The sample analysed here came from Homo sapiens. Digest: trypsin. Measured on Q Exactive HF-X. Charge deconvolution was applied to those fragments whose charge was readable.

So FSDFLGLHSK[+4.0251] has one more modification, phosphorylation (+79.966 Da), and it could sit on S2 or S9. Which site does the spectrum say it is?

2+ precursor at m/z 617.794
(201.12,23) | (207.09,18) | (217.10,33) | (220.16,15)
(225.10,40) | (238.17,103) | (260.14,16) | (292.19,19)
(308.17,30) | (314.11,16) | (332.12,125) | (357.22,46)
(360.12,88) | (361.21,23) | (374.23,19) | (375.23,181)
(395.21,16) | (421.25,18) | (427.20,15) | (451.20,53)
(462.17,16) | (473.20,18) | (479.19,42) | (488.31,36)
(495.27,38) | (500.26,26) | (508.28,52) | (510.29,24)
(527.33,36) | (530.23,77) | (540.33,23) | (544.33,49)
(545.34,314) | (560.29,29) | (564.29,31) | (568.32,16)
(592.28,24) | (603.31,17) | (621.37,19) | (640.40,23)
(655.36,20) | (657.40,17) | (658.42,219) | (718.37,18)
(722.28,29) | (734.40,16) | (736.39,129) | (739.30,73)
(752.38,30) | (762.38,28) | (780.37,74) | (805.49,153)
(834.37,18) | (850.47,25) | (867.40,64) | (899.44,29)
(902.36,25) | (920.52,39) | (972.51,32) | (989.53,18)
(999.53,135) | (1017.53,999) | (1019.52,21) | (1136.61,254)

The ions y(3) at 375.23, y(5) at 545.34 and y(6) at 658.42 fit S2 and not S9. The site is S2, and the peptide is written FS[+79.9663]DFLGLHSK[+4.0251].

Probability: 99%
Marked peaks: b(2)-H3PO4 at 217.10 | y(2)-H2O at 220.16 | y(2) at 238.17 | int. GLH at 308.17 | b(3)-H3PO4 at 332.12 | y(3)-H2O at 357.22 | y(3) at 375.23 | int. GLHS at 395.21 | b(4)-H3PO4 at 479.19 | y(4) at 488.31 | y(9)-H3PO4++ at 495.27 | y(5)-H2O at 527.33 | y(5) at 545.34 | b(5)-H3PO4 at 592.28 | y(6)-H2O at 640.40 | y(6) at 658.42 | b(7)-H3PO4 at 762.38 | y(7) at 805.49 | b(8)-H3PO4 at 899.44 | y(8) at 920.52 | y(9)-H3PO4 at 989.53